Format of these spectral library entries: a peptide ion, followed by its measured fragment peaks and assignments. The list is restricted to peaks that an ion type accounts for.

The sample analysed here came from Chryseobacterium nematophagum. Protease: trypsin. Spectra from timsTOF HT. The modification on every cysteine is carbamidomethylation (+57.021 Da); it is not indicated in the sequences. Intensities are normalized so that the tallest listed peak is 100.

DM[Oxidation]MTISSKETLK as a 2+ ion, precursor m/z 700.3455
263.070   4 b2
361.246   1 y3
394.111   3 b3
477.147   6 b4-H2O
490.287   2 y4
495.157   5 b4
590.231   4 b5-H2O
608.240   1 b5
618.380   1 y5
705.413   4 y6
774.441   1 y7-H2O
792.448   25 y7
887.525   1 y8-H2O
905.530   15 y8
988.570   2 y9-H2O
1006.578   16 y9
1119.603   1 y10-H2O
1137.620   18 y10
1140.489   1 b10
1220.653   2 y11-CH4SO
1253.567   1 b11
1284.650   6 y11
1399.685   100 precursor
Estimated probability: 0.99

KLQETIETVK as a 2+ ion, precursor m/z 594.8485
347.230   3 y3
472.243   2 internal LQET
476.275   3 y4
499.291   3 b4
582.323   2 b5-H2O
589.354   4 y5
600.332   1 b5
690.406   6 y6
695.412   1 b6-H2O
696.389   1 b6-NH3
713.418   6 b6
819.445   11 y7
842.460   8 b7
915.511   1 a8
925.496   5 b8-H2O
929.486   10 y8-H2O
943.509   7 b8
947.503   17 y8
1024.567   4 b9-H2O
1042.580   4 b9
1060.589   14 y9
1188.686   100 precursor
Estimated probability: 0.99

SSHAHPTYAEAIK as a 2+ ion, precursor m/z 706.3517
312.131   1 b3
383.168   9 b4
515.276   1 y9(2+)
520.227   9 b5
576.759   4 b11(2+)
619.316   3 y11(2+)
633.296   2 b12(2+)
892.481   13 y8
1029.536   2 y9
1081.479   8 b10
1152.524   2 b11
1411.701   100 precursor
Estimated probability: 0.99

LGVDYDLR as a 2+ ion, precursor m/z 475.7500
270.180   4 b3
288.202   19 y2
403.235   5 y3
507.210   3 internal DYDL
566.296   33 y4
663.311   6 b6
681.320   54 y5
780.391   24 y6
819.402   5 y7-H2O
820.383   4 y7-NH3
837.413   100 y7
Estimated probability: 0.99

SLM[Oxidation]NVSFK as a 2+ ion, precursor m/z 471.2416
348.164   5 b3
361.155   12 internal M[Oxidation]NV
363.196   8 y3-H2O
381.213   19 y3
448.185   8 internal M[Oxidation]NVS
480.283   8 y4
577.299   8 y5-NH3
594.325   45 y5
677.364   67 y6-CH4SO
724.334   8 y6-NH3
741.363   100 y6
790.451   5 y7-CH4SO
854.451   8 y7
Estimated probability: 0.99